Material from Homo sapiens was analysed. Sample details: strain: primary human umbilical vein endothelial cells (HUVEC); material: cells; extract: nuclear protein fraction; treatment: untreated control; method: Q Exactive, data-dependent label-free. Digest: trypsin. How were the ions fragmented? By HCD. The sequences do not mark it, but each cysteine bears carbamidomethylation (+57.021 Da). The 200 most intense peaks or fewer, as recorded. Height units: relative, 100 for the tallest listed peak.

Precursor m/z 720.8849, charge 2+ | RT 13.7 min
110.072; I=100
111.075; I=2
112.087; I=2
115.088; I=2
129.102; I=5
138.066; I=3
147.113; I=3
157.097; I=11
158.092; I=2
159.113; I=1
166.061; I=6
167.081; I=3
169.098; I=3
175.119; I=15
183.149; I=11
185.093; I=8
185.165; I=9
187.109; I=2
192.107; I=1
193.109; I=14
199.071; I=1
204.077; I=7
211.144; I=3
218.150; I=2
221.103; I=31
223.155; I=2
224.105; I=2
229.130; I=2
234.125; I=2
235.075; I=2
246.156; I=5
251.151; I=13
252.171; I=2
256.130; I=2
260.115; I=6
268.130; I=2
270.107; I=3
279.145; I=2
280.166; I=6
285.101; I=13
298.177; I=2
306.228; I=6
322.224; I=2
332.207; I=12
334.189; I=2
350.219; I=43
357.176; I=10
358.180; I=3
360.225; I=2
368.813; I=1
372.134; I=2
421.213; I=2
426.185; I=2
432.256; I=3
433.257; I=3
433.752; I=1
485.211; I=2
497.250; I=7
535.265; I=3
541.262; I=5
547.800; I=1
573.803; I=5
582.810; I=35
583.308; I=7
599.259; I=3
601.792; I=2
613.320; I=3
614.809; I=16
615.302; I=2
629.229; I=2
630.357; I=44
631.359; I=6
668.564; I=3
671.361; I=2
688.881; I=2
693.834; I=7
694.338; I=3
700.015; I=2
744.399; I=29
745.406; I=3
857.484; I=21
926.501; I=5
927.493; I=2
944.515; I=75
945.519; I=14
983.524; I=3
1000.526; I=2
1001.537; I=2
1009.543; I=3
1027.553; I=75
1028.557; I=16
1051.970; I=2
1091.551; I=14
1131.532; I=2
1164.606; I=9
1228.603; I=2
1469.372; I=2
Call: VLHM[Oxidation]SLNPTSVAR (0.99)
Modifications: oxidation on M4 | Mass error: -0.2 ppm | From protein: Mitotic spindle assembly checkpoint protein MAD1 (MAD1L1, Q9Y6D9) | Species: Homo sapiens | Residues whose order the peaks leave open: V1-L2, P8-T9, S10-V11
Peak labels:
175.119 → y1
246.156 → y2
432.256 → y4
630.357 → y6
744.399 → y7
857.484 → y8
944.515 → y9
1091.551 → y10
1228.603 → y11
614.809 → y11^2+
350.219 → b3
497.250 → b4
158.092 → y1-NH3
229.130 → y2-NH3
926.501 → y9-H2O
927.493 → y9-NH3
1027.553 → y10-CH4SO
1164.606 → y11-CH4SO
582.810 → y11-CH4SO^2+
332.207 → b3-H2O
433.257 → b4-CH4SO
945.519 → b9-CH4SO
185.165 → a2
322.224 → a3
688.881 → parent-CH4SO^2+
159.113 → int SV-CO
169.098 → int SV-H2O
187.109 → int SV
223.155 → int LH-CO
235.075 → int M[Oxidation]S
251.151 → int LH
285.101 → int HM[Oxidation]
372.134 → int HM[Oxidation]S
110.072 → Imm-H
112.087 → Imm-R-NH3
111.075 → Imm-H 13C
583.308 → y11-CH4SO^2+ 13C
631.359 → y6 13C
745.406 → y7 13C
1028.557 → y10-CH4SO 13C